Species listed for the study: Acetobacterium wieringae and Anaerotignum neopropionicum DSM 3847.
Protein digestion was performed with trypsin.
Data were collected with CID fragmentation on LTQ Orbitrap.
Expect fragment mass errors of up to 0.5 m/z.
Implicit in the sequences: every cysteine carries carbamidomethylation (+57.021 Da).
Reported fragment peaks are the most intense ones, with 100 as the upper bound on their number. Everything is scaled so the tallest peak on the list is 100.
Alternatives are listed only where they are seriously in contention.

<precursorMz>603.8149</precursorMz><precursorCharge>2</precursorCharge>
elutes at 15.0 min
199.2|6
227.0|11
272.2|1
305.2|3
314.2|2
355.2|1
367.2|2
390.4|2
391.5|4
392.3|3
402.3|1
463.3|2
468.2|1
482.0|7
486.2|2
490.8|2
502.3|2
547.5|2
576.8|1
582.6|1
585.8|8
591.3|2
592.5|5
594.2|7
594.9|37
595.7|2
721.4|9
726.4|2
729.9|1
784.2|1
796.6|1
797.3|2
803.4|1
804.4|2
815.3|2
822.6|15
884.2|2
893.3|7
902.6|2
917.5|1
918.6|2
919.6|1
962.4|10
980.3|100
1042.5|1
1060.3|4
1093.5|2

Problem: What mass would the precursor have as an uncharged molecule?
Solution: Using (m/z − 1.00728) × 2, the mass is 1205.615 Da.

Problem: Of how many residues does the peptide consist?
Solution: 12 residues in total.

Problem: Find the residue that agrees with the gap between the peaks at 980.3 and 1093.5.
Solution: The gap comes to 113.2. The residue that fits is leucine or isoleucine (L/I), residue mass 113.1.

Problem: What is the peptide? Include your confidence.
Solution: IISATEEASGTK
Confidence: 99%

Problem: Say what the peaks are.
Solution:
| m/z | ion |
|---|---|
| 199.2 | a2 |
| 227.0 | b2 |
| 305.2 | y3 |
| 314.2 | b3 |
| 367.2 | b4-H2O |
| 463.3 | y5 |
| 486.2 | b5 |
| 490.8 | y10^2+ |
| 547.5 | y11^2+ |
| 592.5 | y6 |
| 594.9 | precursor-H2O^2+ |
| 721.4 | y7 |
| 815.3 | b8 |
| 822.6 | y8 |
| 893.3 | y9 |
| 902.6 | b9 |
| 962.4 | y10-H2O |
| 980.3 | y10 |
| 1093.5 | y11 |

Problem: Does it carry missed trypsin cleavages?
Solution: None.

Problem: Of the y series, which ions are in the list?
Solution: y3, y5, y6, y7, y8, y9, y10 and y11.

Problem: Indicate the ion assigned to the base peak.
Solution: Peak at m/z 980.3, assigned y10: the last 10 residues (SATEEASGTK), charge 1+.